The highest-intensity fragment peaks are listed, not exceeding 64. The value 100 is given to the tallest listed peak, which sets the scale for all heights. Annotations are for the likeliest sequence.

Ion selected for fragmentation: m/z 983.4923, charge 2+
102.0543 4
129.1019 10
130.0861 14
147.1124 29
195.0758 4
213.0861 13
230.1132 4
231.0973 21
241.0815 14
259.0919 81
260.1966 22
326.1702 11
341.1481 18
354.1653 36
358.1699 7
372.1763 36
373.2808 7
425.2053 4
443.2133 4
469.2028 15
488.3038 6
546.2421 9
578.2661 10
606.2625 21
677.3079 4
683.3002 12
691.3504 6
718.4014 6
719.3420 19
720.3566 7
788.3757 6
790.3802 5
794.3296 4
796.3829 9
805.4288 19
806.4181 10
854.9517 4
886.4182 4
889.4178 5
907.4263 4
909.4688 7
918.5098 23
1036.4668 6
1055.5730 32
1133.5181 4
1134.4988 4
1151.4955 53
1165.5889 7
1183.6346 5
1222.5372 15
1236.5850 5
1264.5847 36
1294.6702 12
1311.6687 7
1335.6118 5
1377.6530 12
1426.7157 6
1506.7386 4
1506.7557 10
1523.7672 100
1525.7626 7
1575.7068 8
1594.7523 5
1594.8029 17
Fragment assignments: a1+ at 102.0543 | y1-H2O+ at 129.1019 | y1-NH3+ at 130.0861 | y1+ at 147.1124 | internal PD at 213.0861 | a2+ at 231.0973 | b2-H2O+ at 241.0815 | b2+ at 259.0919 | y2+ at 260.1966 | internal PDQ at 341.1481 | b3-H2O+ at 354.1653 | b3+ at 372.1763 | y3+ at 373.2808 | b4-H2O+ at 425.2053 | b4+ at 443.2133 | internal PDQQ at 469.2028 | y4+ at 488.3038 | internal PDQQH at 606.2625 | y6+ at 718.4014 | internal PDQQHL at 719.3420 | y7+ at 805.4288 | y8+ at 918.5098 | y9+ at 1055.5730 | y10+ at 1183.6346 | y11-NH3+ at 1294.6702 | y12+ at 1426.7157 | y13-NH3+ at 1506.7386 | y13+ at 1523.7672 | y14+ at 1594.8029
Plausible peptides:
- EELAPDQQHLSTEDLIK, 0.99
Monoisotopic mass: 1964.9691 Da | Mass error: +0.5 ppm | Measured neutral mass: 1964.970 Da

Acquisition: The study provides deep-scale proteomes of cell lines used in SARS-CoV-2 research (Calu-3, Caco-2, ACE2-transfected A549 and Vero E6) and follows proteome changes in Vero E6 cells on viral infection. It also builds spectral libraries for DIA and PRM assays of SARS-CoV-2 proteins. Protease: trypsin. Spectra were acquired on Orbitrap Fusion Lumos.